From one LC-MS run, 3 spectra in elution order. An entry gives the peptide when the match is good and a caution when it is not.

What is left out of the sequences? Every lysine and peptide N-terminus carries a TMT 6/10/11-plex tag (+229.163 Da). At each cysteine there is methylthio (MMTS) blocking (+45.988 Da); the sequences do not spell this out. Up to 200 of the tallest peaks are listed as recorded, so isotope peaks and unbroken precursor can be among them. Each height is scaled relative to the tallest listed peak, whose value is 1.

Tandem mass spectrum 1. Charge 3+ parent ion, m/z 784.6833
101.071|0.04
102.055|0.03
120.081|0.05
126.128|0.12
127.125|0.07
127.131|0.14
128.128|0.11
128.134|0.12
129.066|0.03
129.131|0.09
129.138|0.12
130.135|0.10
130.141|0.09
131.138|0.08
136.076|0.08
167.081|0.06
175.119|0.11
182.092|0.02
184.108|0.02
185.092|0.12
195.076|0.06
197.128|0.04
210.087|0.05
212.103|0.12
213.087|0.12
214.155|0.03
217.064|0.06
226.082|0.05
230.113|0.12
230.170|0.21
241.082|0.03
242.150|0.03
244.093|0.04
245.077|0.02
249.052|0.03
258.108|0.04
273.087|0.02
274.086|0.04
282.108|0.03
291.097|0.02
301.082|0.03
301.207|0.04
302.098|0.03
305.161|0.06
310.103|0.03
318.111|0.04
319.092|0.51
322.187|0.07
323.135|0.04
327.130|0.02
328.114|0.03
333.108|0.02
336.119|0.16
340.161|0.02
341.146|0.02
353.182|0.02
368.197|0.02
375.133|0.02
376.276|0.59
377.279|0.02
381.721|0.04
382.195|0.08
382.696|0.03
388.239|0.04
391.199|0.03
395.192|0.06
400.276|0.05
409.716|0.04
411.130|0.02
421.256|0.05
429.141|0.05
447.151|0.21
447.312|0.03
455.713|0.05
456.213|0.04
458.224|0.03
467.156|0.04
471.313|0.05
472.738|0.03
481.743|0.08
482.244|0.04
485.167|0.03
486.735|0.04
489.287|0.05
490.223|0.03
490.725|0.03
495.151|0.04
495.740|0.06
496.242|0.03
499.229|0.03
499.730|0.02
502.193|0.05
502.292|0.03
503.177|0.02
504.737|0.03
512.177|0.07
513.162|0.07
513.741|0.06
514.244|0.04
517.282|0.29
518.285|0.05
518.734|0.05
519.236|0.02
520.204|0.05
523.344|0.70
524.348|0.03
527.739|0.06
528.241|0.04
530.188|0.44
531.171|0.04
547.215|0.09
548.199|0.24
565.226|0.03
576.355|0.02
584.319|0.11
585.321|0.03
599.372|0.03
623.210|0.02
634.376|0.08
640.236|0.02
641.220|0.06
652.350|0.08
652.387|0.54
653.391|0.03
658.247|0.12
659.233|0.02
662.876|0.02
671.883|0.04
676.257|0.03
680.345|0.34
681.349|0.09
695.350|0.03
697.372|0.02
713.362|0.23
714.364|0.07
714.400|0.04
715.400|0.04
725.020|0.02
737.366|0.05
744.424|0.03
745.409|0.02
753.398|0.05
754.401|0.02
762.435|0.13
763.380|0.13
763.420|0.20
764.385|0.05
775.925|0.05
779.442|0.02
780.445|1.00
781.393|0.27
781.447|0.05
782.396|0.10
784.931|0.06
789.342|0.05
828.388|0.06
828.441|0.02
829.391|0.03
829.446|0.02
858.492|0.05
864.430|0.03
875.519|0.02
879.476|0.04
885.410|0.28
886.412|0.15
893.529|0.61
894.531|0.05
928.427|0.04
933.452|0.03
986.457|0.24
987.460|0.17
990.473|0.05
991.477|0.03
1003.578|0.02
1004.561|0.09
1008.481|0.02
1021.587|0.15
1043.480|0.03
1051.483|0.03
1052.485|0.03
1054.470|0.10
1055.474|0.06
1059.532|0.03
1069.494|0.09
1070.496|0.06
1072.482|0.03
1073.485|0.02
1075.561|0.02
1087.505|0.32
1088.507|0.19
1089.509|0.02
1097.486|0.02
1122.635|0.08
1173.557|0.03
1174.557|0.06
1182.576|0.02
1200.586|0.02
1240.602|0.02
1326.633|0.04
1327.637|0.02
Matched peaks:
* 175.12 = y1 +R
* 322.19 = y2 +F
* 421.26 = y3 +V
* 584.32 = y4 +Y
* 713.36 = y5 +E
* 828.39 = y6 +D
* 885.41 = y7 +G
* 986.46 = y8 +T
* 1087.51 = y9 +T
* 1200.59 = y10 +L
* 388.24 = b2 +GT
* 517.28 = b3 +E
* 680.35 = b4 +Y
* 781.39 = b5 +T
* 928.43 = b6 +M[Oxidation]
* 305.16 = y2-NH3
* 695.35 = y5-H2O
* 1069.49 = y9-H2O
* 1182.58 = y10-H2O
* 1326.63 = y12-H3PO4
* 763.38 = b5-H2O
* 864.43 = b6-CH4SO
* 1054.47 = b8-H3PO4
* 489.29 = a3
* 652.35 = a4
* 753.40 = a5
* 302.10 = internal GDE
* 102.06 = immonium E
* 120.08 = immonium F
* 136.08 = immonium Y
* 230.17 = cleaved tag
* 126.13 = tag reporter
* 127.13 = tag reporter
* 127.13 = tag reporter
* 128.13 = tag reporter
* 128.13 = tag reporter
* 129.13 = tag reporter
* 129.14 = tag reporter
* 130.14 = tag reporter
* 130.14 = tag reporter
* 131.14 = tag reporter
* 518.29 = b3 iso1
* 585.32 = y4 iso1
* 681.35 = b4 iso1
* 714.36 = y5 iso1
* 754.40 = a5 iso1
* 764.39 = b5-H2O iso1
* 782.40 = b5 iso1
* 829.39 = y6 iso1
* 886.41 = y7 iso1
* 987.46 = y8 iso1
* 1055.47 = b8-H3PO4 iso1
* 1070.50 = y9-H2O iso1
* 1088.51 = y9 iso1
* 1089.51 = y9 iso2
* 1327.64 = y12-H3PO4 iso1
Possible identities:
  GTEYTM[Oxidation]S[Phospho]GLTTGDEYVFR (90%)
  GTEYT[Phospho]M[Oxidation]SGLTTGDEYVFR (5%)
PTMs: oxidation on M6 and phosphorylation on S7; Matched intensity: 35%; Source protein: Titin (Ttn, A2ASS6)

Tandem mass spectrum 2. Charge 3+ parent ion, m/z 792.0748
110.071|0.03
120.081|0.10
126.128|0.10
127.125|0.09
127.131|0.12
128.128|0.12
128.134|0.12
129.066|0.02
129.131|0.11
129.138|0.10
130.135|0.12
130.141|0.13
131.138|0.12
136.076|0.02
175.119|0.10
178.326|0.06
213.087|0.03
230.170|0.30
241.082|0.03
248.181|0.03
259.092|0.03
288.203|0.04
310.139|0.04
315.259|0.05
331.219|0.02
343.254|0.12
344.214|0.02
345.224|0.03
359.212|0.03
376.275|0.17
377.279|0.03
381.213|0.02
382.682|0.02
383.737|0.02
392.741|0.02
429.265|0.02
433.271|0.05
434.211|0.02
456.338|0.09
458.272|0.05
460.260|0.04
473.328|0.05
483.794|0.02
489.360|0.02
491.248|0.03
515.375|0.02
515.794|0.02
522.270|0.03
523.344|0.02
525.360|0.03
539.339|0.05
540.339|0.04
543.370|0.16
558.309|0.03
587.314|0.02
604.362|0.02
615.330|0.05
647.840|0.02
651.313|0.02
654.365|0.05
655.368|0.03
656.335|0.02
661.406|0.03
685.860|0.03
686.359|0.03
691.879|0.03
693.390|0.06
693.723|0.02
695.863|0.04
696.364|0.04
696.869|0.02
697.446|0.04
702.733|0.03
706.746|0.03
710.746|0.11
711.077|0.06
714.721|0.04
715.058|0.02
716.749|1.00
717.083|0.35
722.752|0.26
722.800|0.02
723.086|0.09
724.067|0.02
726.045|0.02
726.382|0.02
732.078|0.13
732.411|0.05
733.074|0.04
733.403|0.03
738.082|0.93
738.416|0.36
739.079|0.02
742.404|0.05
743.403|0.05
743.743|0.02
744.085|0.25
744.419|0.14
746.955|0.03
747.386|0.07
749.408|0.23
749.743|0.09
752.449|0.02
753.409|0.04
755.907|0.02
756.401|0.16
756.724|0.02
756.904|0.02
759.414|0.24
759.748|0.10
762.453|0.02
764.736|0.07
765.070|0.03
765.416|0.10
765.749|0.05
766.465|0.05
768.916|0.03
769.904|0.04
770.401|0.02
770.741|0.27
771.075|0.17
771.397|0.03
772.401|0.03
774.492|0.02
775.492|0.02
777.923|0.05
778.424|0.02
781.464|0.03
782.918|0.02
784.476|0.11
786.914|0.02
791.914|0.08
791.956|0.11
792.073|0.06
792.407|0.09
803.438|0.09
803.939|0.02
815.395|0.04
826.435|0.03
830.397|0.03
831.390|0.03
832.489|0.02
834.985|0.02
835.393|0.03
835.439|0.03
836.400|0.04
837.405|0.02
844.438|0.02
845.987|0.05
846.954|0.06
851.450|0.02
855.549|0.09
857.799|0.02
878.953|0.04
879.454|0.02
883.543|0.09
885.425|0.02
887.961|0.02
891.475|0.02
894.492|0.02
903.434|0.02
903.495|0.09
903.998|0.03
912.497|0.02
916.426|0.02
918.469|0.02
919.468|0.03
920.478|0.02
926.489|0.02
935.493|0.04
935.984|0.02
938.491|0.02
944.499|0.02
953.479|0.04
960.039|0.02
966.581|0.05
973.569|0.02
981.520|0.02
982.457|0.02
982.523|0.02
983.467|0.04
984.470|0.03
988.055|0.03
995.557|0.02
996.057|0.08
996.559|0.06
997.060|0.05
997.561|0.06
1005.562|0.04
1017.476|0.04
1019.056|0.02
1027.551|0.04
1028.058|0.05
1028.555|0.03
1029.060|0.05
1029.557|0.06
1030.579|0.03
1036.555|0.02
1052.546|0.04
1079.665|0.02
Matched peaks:
* 175.12 = y1 +R
* 288.20 = y2 +L
* 522.27 = y4 +SM[Oxidation]
* 651.31 = y5 +E
* 916.43 = y16 2+
* 343.25 = b1 +L
* 456.34 = b2 +L
* 543.37 = b3 +S
* 697.45 = b5 +PG
* 784.48 = b6 +S
* 883.54 = b7 +V
* 1030.58 = b8 +M[Oxidation]
* 458.27 = y4-CH4SO
* 587.31 = y5-CH4SO
* 525.36 = b3-H2O
* 766.47 = b6-H2O
* 966.58 = b8-CH4SO
* 1079.67 = b9-CH4SO
* 918.47 = b15-NH3 2+
* 315.26 = a1
* 515.38 = a3
* 855.55 = a7
* 759.41 = parent-H3PO4 3+
* 770.74 = parent-CH4SO 3+
* 792.07 = parent 3+
* 230.17 = cleaved tag
* 126.13 = tag reporter
* 127.13 = tag reporter
* 127.13 = tag reporter
* 128.13 = tag reporter
* 128.13 = tag reporter
* 129.13 = tag reporter
* 129.14 = tag reporter
* 130.14 = tag reporter
* 130.14 = tag reporter
* 131.14 = tag reporter
* 759.75 = parent-H3PO4 3+ iso1
* 771.08 = parent-CH4SO 3+ iso1
* 792.41 = parent 3+ iso1
Possible identities:
  LLSPGSVM[Oxidation]LVSARS[Phospho]ESM[Oxidation]LR (55%)
  LLSPGSVM[Oxidation]LVS[Phospho]ARSESM[Oxidation]LR (35%)
  LLSPGSVM[Oxidation]LVSARSES[Phospho]M[Oxidation]LR (5%)
Source protein: Sepiapterin reductase (Spr, Q64105)

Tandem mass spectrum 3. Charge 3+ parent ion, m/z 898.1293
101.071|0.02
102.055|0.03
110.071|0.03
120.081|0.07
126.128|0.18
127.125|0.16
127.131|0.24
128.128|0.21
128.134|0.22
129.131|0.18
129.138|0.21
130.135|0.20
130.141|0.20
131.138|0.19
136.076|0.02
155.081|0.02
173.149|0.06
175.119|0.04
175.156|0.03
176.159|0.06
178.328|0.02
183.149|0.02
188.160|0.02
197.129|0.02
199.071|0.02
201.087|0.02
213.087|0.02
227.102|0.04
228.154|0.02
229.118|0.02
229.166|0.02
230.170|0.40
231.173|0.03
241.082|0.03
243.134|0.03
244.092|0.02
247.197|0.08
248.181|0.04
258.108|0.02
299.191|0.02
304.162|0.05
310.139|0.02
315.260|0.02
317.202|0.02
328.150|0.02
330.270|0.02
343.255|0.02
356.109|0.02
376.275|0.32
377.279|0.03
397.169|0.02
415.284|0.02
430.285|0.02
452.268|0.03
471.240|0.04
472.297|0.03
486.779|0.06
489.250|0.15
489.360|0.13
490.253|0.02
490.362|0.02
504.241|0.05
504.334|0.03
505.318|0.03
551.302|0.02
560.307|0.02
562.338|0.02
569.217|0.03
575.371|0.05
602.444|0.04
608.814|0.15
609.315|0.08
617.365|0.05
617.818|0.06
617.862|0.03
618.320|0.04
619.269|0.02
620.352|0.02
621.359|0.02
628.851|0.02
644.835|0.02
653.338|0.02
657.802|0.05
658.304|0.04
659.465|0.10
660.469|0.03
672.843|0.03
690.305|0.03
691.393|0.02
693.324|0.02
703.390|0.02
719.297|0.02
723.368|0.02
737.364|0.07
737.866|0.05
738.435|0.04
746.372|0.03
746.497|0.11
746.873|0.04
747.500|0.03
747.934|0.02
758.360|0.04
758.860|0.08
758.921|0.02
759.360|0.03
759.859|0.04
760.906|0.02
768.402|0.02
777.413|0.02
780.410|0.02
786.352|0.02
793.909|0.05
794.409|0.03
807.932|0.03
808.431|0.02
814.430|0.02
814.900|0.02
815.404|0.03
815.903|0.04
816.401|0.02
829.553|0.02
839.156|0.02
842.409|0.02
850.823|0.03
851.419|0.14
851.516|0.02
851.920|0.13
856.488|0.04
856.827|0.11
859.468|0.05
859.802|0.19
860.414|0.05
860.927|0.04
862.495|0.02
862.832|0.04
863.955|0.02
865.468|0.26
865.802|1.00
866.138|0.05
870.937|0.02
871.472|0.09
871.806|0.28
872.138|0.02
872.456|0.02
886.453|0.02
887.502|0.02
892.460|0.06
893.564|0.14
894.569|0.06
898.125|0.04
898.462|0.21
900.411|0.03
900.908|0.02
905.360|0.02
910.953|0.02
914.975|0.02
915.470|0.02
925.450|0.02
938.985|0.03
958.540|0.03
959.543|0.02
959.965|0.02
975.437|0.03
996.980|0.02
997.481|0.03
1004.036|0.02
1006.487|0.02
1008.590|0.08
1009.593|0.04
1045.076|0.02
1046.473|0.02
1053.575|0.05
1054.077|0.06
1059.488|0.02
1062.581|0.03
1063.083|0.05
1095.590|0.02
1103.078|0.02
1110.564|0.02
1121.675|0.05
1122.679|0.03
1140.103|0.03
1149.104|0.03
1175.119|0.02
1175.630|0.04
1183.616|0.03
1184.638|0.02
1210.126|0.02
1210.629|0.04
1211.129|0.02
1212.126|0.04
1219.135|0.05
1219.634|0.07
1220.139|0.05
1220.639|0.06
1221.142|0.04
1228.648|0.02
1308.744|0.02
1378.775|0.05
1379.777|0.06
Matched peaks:
* 376.28 = y1 +K
* 489.36 = y2 +L
* 602.44 = y3 +L
* 659.47 = y4 +G
* 746.50 = y5 +S
* 893.56 = y6 +F
* 1008.59 = y7 +D
* 1121.68 = y8 +L
* 1378.78 = y11 +AGE
* 317.20 = b1 +S
* 489.25 = b3 +GD
* 452.27 = b5 2+ +GK
* 657.80 = b8 2+ +S[Phospho]ED
* 693.32 = b9 2+ +A
* 786.35 = b11 2+ +GE
* 900.41 = b13 2+ +LD
* 1053.58 = y16-H3PO4 2+
* 471.24 = b3-H2O
* 486.78 = b6-H3PO4 2+
* 551.30 = b7-H3PO4 2+
* 608.81 = b8-H3PO4 2+
* 672.84 = b10-H3PO4 2+
* 737.36 = b11-H3PO4 2+
* 793.91 = b12-H3PO4 2+
* 851.42 = b13-H3PO4 2+
* 996.98 = b16-H3PO4 2+
* 865.47 = parent-H3PO4 3+
* 892.46 = parent-NH3 3+
* 898.13 = parent 3+
* 244.09 = internal DAG
* 258.11 = internal AGE
* 102.06 = immonium E
* 120.08 = immonium F
* 230.17 = cleaved tag
* 126.13 = tag reporter
* 127.13 = tag reporter
* 127.13 = tag reporter
* 128.13 = tag reporter
* 128.13 = tag reporter
* 129.13 = tag reporter
* 129.14 = tag reporter
* 130.14 = tag reporter
* 130.14 = tag reporter
* 131.14 = tag reporter
* 231.17 = cleaved tag iso1
* 377.28 = y1 iso1
* 490.25 = b3 iso1
* 490.36 = y2 iso1
* 609.32 = b8-H3PO4 2+ iso1
* 658.30 = b8 2+ iso1
* 660.47 = y4 iso1
* 737.87 = b11-H3PO4 2+ iso1
* 747.50 = y5 iso1
* 794.41 = b12-H3PO4 2+ iso1
* 851.92 = b13-H3PO4 2+ iso1
* 894.57 = y6 iso1
* 900.91 = b13 2+ iso1
* 997.48 = b16-H3PO4 2+ iso1
* 1009.59 = y7 iso1
* 1054.08 = y16-H3PO4 2+ iso1
* 1122.68 = y8 iso1
* 1379.78 = y11 iso1
Possible identities:
  SGDGKS[Phospho]EDAGELDFSGLLK (95%)
PTMs: phosphorylation on S6; Matched intensity: 50%; Source protein: Myosin-binding protein C, fast-type (Mybpc2, Q5XKE0)

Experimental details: The specimen is from Mus musculus. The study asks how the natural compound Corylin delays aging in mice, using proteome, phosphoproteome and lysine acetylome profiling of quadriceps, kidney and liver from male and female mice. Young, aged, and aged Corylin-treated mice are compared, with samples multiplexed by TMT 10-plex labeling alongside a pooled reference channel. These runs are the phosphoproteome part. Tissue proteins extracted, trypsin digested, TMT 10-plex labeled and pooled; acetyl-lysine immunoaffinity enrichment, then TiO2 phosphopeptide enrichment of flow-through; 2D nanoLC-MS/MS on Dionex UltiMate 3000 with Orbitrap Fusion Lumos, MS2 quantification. The proteins had been digested by trypsin. Which instrument? Orbitrap Fusion Lumos.